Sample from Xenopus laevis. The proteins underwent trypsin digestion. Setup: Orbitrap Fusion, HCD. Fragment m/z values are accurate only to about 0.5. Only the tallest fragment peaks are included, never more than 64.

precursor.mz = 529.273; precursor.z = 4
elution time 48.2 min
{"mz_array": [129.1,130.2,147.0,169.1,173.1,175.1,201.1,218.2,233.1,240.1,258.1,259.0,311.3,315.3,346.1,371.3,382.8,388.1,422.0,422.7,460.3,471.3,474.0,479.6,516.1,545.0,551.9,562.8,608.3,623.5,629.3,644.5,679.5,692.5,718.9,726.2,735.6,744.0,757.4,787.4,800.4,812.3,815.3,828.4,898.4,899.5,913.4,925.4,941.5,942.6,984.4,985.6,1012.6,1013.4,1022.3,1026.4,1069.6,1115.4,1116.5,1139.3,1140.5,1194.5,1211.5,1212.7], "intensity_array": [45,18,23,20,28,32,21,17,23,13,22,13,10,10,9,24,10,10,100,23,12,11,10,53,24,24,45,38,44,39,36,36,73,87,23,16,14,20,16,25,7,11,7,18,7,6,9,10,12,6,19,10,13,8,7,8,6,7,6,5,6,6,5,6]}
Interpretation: KEEELQAALARAEEEAAQK
Certainty: 0.95
Alternative assignments: -
Modified residues: none
Chemical formula: C88H148N26O34
Share of listed intensity explained: 31%
Bond coverage: 8 of 18
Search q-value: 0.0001
Precursor neutral mass: 2113.063 Da
Peak assignments: {"129.1": "y1-18", "147.0": "y1", "240.1": "b2-18", "258.1": "b2", "315.3": "b5^2+", "346.1": "y3", "516.1": "b4 or y9^2+", "551.9": "y10^2+", "608.3": "y11^2+", "629.3": "b5", "679.5": "y13^2+", "757.4": "b6", "828.4": "b7", "984.4": "b18^2+ or y18-18^2+", "1012.6": "b9"}